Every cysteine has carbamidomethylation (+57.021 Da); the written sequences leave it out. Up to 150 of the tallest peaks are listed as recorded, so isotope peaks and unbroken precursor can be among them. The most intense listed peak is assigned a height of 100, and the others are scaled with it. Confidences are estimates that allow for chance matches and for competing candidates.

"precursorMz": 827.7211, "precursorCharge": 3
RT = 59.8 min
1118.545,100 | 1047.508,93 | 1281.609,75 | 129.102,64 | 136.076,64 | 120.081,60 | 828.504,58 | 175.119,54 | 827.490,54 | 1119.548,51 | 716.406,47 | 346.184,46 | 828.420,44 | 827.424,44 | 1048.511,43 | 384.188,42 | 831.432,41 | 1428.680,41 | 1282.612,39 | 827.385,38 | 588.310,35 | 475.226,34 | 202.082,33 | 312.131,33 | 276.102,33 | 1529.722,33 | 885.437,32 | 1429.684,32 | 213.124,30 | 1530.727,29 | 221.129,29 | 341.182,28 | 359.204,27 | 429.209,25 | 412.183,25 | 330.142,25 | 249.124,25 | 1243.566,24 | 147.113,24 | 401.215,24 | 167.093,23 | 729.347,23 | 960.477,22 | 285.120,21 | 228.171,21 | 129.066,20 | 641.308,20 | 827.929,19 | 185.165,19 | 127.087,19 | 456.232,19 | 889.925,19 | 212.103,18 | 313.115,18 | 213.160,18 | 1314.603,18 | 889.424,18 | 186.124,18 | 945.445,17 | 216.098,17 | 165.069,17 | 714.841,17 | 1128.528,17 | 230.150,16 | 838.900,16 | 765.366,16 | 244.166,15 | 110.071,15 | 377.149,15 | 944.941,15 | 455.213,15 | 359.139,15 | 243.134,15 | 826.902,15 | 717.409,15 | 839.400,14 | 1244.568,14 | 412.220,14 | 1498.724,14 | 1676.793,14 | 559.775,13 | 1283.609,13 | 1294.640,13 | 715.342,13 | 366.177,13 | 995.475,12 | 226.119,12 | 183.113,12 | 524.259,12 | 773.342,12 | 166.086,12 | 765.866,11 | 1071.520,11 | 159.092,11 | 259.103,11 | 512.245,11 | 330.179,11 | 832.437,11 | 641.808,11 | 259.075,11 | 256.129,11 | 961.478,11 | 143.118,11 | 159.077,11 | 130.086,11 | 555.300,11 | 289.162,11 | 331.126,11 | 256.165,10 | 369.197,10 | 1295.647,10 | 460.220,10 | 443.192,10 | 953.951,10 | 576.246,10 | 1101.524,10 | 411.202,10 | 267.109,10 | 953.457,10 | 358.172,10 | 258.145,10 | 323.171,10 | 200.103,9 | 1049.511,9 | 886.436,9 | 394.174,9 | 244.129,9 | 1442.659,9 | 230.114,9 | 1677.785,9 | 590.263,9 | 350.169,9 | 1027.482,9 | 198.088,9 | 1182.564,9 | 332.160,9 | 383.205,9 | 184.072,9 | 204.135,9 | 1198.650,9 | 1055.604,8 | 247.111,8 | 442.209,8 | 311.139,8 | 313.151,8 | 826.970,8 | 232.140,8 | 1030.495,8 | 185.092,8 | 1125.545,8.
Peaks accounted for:
y2 232.140
y3 346.184
y4 475.226
y5 588.310
y6 716.406
y7 831.432
y8 960.477
y9 1047.508
y9 2+ 524.259
y10 1118.545
y10 2+ 559.775
y11 1281.609
y11 2+ 641.308
y12 1428.680
y12 2+ 714.841
y13 1529.722
y13 2+ 765.366
y14 1676.793
y14 2+ 838.900
y15 2+ 889.424
y16 2+ 953.457
b2 129.066
b3 216.098
b4 330.142
b5 429.209
b6 576.246
y10-NH3 1101.524
y16-NH3 2+ 944.941
b3-H2O 198.088
b4-H2O 312.131
b4-NH3 313.115
b5-H2O 411.202
b5-NH3 412.183
b6-CH4SO 512.245
a5 401.215
int AS 159.077
int SN-H2O 184.072
int SN 202.082
int QT-H2O 212.103
int TF-CO 221.129
int QT 230.114
int LE 243.134
int DK 244.129
int VM[Oxidation] 247.111
int TF 249.124
int GSN 259.103
int M[Oxidation]Q 276.102
int FY 311.139
int TFT-H2O 332.160
int TFT 350.169
int GSNV 358.172
int M[Oxidation]QT-H2O 359.139
int M[Oxidation]QT 377.149
immonium F 120.081
immonium Y 136.076
y11 2+ isotope 641.808
y12 2+ isotope 715.342
y6 isotope 717.409
y13 2+ isotope 765.866
y7 isotope 832.437
y14 2+ isotope 839.400
y15 2+ isotope 889.925
y16-NH3 2+ isotope 945.445
y16 2+ isotope 953.951
y8 isotope 961.478
y9 isotope 1048.511
y9 2nd isotope 1049.511
y10 isotope 1119.548
y11 isotope 1282.612
y11 2nd isotope 1283.609
y12 isotope 1429.684
y13 isotope 1530.727
y14 isotope 1677.785
Leading candidate: AGSNVM[Oxidation]QTFTFYASEDKLENRG [near certain]
PTMs: oxidation on M6
Molecular formula: C106H161N29O38S
Share of listed intensity explained: 56%
From protein: Betaine--homocysteine S-methyltransferase 1 (BHMT, Q93088)
Protein positions: 66-87
Protein's organism: Homo sapiens

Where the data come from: Species: Homo sapiens. Conditions of this sample: clinical group: histologically normal; time: adult; material: liver; extract: SDS-PAGE gel protein fractionation; method: gel fractionation, LTQ Orbitrap Elite; fraction: 12. Fragment ions were generated by HCD.